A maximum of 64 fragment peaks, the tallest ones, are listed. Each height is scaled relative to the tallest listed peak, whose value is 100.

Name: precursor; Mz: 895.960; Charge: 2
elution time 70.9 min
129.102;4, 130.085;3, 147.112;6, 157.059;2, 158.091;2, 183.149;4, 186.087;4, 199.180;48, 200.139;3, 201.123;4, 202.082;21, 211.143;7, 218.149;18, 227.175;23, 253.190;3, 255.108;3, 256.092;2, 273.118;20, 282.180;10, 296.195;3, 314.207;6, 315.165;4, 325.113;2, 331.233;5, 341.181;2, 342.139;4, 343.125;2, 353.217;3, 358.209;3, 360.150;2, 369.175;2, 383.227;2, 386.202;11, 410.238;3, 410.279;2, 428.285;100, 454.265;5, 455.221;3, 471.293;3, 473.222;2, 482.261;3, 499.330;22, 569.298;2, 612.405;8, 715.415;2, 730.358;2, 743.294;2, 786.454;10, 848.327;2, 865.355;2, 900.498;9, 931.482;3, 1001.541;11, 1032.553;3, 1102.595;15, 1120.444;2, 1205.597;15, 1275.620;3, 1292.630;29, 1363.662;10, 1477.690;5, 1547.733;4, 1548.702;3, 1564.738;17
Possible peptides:
1) IISNASCTTNC(pam)LAPLAK (prob. 0.75)
Fragment ions: y1-H2O = 129.102, y1-NH3 = 130.085, y1 = 147.112, NA-CO internal = 158.091, PL-CO internal = 183.149, NA internal = 186.087, a2 = 199.180, y2-H2O = 200.139, y2-NH3 = 201.123, SN internal = 202.082, PL internal = 211.143, y2 = 218.149, b2 = 227.175, SNA-H2O internal = 255.108, SNA internal = 273.118, LAP internal = 282.180, b3-H2O = 296.195, b3 = 314.207, ISN internal = 315.165, y3 = 331.233, APLA internal = 353.217, SNAS internal = 360.150, ISNA internal = 386.202, b4-H2O = 410.238, y4 = 428.285, b5-NH3 = 482.261, y6 = 612.405, y14-H2O++ = 730.358, y7 = 786.454, y8 = 900.498, y9 = 1001.541, y10 = 1102.595, y11 = 1205.597, y12 = 1292.630, y13 = 1363.662, y15 = 1564.738

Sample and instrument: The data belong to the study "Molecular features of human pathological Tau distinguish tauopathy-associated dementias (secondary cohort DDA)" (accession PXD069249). The sample was sourced from Homo sapiens. The peptides come from proteins digested with trypsin. Note that the data were acquired on Q Exactive HF with HCD fragmentation.